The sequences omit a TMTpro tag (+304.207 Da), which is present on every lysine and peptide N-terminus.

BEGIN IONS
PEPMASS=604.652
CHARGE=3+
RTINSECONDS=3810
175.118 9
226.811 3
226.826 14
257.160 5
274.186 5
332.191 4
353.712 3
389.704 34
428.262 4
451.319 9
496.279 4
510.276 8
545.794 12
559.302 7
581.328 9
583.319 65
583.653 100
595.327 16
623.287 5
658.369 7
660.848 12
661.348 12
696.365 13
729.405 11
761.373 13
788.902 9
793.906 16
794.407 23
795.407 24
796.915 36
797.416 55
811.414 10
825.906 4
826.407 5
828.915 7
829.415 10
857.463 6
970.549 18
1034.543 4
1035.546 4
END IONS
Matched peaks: 175.118: y1 | 257.160: y2-NH3 | 274.186: y2 | 332.191: b3++ | 389.704: b4++ | 428.262: y4-CH4SO | 510.276: b6++ | 545.794: b7++ | 559.302: y5-CH4SO | 583.319: prec-CH4SO+++ | 583.653: prec-CH4SO+++ isotope | 595.327: b8++ | 658.369: y6-CH4SO | 660.848: b9++ | 661.348: b9++ isotope | 696.365: b10++ | 729.405: y7-CH4SO | 761.373: b4-NH3 | 857.463: y8-CH4SO | 970.549: y9-CH4SO | 1034.543: y9 | 1035.546: y9 isotope
Likeliest peptide: SRDDLQAVMAM(+15.99)VR, highly likely; or SRDDLQAVM(+15.99)AMVR, less likely
Positional isomers that this scan does not fully resolve.
Mods: oxidation on M11
Calculated mass: 1810.9354 Da
Matched intensity: 60%
Backbone bonds with an ion: 9 of 12
Order taken from the database: S1-D3, L5-Q6

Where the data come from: Cleavage enzyme: trypsin. MS instrument: Orbitrap Fusion Lumos.